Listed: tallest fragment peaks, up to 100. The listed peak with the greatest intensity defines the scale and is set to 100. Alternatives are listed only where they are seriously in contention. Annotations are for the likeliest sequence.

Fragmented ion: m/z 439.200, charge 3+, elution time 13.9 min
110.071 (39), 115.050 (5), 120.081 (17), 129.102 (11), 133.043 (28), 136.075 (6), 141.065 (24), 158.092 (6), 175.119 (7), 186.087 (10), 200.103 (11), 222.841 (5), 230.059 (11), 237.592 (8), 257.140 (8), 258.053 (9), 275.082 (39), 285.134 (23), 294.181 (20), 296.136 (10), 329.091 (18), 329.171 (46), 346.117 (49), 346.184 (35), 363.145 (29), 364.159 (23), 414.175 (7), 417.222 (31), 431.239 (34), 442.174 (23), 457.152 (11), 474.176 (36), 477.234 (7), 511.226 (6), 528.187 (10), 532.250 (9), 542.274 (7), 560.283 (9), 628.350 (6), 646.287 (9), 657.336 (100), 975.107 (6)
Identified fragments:
H immonium	110.07
F immonium	120.08
y(1)-H2O	129.10
a(1)	133.04
int(NA-CO)	158.09
int(NA)	186.09
int(AQ)	200.10
int(HF-CO)	257.14
b(2)-NH3	258.05
b(2)	275.08
int(HF)	285.13
y(2)	294.18
b(3)-NH3	329.09
y(5)++	329.17
b(3)	346.12
int(PEH)	364.16
int(EHF)	414.18
y(3)	431.24
b(4)-NH3	457.15
b(4)	474.18
int(PEHF)	511.23
b(5)-NH3	528.19
y(4)-H2O	542.27
y(4)	560.28
y(5)	657.34
Assignment: C[Carbamidomethyl]NAQANPEHFK
Estimated probability: 0.99
Competing matches: none
Molecular formula: C55H82N18O18S
Calculated mass: 1314.5775 Da
Explained intensity: 72%
Bonds covered: 7 of 10
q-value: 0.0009
Neutral mass: 1314.578 Da
Stretches of unproven order: C1-N2, A5-N6, F10-K11

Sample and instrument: Sample conditions: organism: Medusavirus; material: purified virus particles; extract: whole virion proteins, tryptic digest; genome: AP018495. Protein digestion was performed with trypsin. MS instrument: Q Exactive Plus.